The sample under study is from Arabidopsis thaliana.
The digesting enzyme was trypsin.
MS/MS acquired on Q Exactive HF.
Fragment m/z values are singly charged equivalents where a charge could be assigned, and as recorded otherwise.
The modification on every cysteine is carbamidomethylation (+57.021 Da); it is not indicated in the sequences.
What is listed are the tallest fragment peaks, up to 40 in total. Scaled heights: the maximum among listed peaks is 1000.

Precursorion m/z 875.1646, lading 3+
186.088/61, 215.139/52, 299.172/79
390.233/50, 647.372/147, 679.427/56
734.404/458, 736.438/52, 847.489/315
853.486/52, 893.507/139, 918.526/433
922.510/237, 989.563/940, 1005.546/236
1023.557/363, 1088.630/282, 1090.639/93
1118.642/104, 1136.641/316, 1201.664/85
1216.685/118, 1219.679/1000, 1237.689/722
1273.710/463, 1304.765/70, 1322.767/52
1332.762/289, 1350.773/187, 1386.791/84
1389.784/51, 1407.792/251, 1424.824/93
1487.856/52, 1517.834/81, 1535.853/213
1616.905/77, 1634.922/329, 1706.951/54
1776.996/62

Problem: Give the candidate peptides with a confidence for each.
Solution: RPVVNLGGETLTIGQVAAISTVGGSVK [99%]

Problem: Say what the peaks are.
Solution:
mz,ion
1219.68,b12-H2O
989.56,y11
1237.69,b12
1273.71,y14
734.40,y8
918.53,y10
1023.56,b10
1634.92,b16
1136.64,b11
847.49,y9
1332.76,b13-H2O
1088.63,y12
1407.79,b14
922.51,b9
1005.55,b10-H2O
1535.85,b15
1350.77,b13
647.37,y7
1216.69,y13
1386.79,y15
1517.83,b15-H2O
299.17,internal IGQ
1616.91,b16-H2O
1777.00,b18
186.09,internal GQ
679.43,b6
215.14,internal TL
853.49,b17^2
1389.78,b14-H2O
390.23,y4

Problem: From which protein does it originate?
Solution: Phenylalanine ammonia-lyase 2 (PAL2, P45724), residues 54 to 80; it is shared, with other genes numbering 1.

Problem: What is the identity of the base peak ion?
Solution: The peak at m/z 1219.679 is b12-H2O: the first 12 residues (RPVVNLGGETLT), charge 1+ after loss of water.

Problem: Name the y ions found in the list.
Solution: y4, y7, y8, y9, y10, y11, y12, y13, y14 and y15.